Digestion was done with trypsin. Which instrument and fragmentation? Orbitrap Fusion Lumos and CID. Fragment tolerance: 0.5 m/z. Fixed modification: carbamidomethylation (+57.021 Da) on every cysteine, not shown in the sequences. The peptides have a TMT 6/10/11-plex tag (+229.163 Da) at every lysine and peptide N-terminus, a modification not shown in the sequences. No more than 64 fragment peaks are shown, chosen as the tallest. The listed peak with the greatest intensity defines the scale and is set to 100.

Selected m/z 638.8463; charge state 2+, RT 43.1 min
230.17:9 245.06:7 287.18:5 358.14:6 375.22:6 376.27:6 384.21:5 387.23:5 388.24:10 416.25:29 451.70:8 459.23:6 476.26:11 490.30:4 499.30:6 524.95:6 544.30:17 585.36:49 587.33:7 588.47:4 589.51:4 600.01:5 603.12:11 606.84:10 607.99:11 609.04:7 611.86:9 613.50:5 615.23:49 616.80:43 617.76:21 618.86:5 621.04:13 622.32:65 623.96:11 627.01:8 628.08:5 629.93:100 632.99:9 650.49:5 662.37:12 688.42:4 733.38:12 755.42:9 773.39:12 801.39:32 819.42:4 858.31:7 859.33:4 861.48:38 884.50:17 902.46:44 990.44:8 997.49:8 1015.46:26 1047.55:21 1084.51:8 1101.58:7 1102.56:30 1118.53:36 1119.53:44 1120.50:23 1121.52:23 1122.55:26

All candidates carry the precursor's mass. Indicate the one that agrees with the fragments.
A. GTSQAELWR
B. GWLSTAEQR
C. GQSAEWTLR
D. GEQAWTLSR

D, sequence GEQAWTLSR.

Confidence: 0.99
Fragment ions: parent-H2O++ (629.93) | b4 (615.23) | b6 (902.46) | y7 (861.48) | b5 (801.39) | b8 (1102.56) | b2 (416.25) | b7 (1015.46) | b3 (544.30) | b6-H2O (884.50) | y5 (662.37) | y6 (733.38) | a5 (773.39) | y4 (476.26) | a2 (388.24) | y8 (990.44) | b8-H2O (1084.51) | b7-H2O (997.49) | y2-NH3 (245.06) | a4 (587.33) | y3 (375.22) | y4-NH3 (459.23) | b1 (287.18)